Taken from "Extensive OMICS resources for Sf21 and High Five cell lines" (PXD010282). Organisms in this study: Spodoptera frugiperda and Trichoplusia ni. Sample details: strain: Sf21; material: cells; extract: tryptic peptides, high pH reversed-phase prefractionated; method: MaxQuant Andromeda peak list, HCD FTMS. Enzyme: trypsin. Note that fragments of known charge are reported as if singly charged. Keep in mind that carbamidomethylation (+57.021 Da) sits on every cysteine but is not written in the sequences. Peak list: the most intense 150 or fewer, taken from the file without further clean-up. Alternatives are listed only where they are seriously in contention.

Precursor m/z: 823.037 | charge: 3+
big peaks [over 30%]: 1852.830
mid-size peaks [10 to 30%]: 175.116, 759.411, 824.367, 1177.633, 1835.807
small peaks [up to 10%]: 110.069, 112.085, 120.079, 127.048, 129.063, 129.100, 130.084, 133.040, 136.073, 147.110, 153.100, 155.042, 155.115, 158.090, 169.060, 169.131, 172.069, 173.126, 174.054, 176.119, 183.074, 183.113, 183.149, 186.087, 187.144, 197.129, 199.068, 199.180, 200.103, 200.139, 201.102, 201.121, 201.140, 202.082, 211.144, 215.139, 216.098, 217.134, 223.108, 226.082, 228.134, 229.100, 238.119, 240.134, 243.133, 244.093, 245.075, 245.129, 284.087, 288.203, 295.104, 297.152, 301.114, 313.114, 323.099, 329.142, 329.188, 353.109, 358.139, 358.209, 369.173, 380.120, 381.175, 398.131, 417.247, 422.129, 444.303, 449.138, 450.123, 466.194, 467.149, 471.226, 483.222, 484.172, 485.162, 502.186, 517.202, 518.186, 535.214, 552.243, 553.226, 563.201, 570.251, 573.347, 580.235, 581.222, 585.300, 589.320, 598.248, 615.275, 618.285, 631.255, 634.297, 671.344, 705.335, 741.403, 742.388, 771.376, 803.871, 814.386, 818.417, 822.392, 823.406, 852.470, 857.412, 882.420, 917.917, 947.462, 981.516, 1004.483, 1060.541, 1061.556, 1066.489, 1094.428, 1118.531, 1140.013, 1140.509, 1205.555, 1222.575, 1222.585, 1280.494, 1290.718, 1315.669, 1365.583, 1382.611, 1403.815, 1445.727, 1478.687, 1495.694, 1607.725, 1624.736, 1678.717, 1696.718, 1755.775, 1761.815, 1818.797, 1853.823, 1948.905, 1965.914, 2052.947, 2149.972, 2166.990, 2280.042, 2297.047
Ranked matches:
- GNENSIPMELCSNFDADEIRR (firm)
Modifications: only the fixed ones
Monoisotopic mass: 2466.0904 Da
Backbone bonds with an ion: 14 of 20
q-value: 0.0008
Protein match: Calcineurin subunit B type 2 (LOC113496220, A0A7E5VS60)
Peak identities:
y_1	175.116
y_3	444.303
y_4	573.347
y_6	759.411
y_10	1222.575
y_11	1382.611
y_12	1495.694
y_13	1624.736
y_14	1755.775
y_15	1852.830
y_16	1965.914
y_17	2052.947
y_18	2166.990
b_2	172.069
b_3	301.114
b_5	502.186
b_6	615.275
y_1-NH3	158.090
y_5-NH3	671.344
y_6-H2O	741.403
y_6-NH3	742.388
y_7-NH3	857.412
y_8-NH3	1004.483
y_9-NH3	1118.531
y_11-NH3	1365.583
y_13-NH3	1607.725
y_13-H2O^2	803.871
y_15-NH3	1835.807
y_15-H2O^2	917.917
y_18-NH3	2149.972
y_19-NH3^2	1140.013
b_2-NH3	155.042
b_3-NH3	284.087
b_4-NH3	398.131
b_5-NH3	485.162
b_6-NH3	598.248
internal SI-H2O	183.113
internal IP-CO	183.149
internal SI	201.121
internal NS	202.082
internal IP	211.144
internal EL-CO	215.139
internal NE-CO	216.098
internal NE-H2O	226.082
internal PM	229.100
internal EL	243.133
internal NE	244.093
internal DE	245.075
internal IPME	471.226
internal PMELC	631.255
immonium F	120.079
y_1 isotope	176.119
y_19-NH3^2 isotope	1140.509
y_15 isotope	1853.823